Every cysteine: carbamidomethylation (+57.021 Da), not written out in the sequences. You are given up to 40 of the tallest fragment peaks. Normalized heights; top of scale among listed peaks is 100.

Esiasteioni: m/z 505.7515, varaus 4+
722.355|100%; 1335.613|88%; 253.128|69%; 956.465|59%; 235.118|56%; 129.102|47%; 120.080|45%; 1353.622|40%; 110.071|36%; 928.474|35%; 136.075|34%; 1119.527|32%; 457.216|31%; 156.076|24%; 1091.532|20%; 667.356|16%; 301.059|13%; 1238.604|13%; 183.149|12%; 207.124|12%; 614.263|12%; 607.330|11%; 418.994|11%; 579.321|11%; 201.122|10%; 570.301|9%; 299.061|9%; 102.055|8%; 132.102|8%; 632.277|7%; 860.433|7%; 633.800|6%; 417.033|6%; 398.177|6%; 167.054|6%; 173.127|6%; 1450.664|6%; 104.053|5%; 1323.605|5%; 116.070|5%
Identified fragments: 156.08 [y1 +H], 253.13 [y2 +P], 457.22 [y4 +GF], 570.30 [y5 +I], 667.36 [y6 +P], 607.33 [b5], 722.36 [b6 +D], 956.47 [b8 +PH], 1119.53 [b9 +Y], 633.80 [b10²⁺ +F], 1353.62 [b11 +S], 1450.66 [b12 +P], 235.12 [y2-H2O], 1335.61 [b11-H2O], 928.47 [a8], 1091.53 [a9], 398.18 [int. PHY], 632.28 [int. PHYFS], 102.06 [immonium E], 110.07 [immonium H], 120.08 [immonium F], 136.08 [immonium Y]
Suggested sequence: ARELHDPHYFSPIGFPH (99%)
Modified residues: none
Elemental formula: C95H130N26O24
Error: +0.9 ppm
Backbone bonds with an ion: 10 of 16
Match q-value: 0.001
Protein match: Clusterin (Clu, Q06890)
Protein's organism: Mus musculus
Neutral mass: 2018.977 Da
Stretches of unproven order: A1-H5, P7-H8, G14-F15

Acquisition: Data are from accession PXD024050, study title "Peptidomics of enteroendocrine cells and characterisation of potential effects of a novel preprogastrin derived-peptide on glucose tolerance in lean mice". Sample origin: Mus musculus. Protease treatment was omitted before the peptides were measured. MS used: Q Exactive.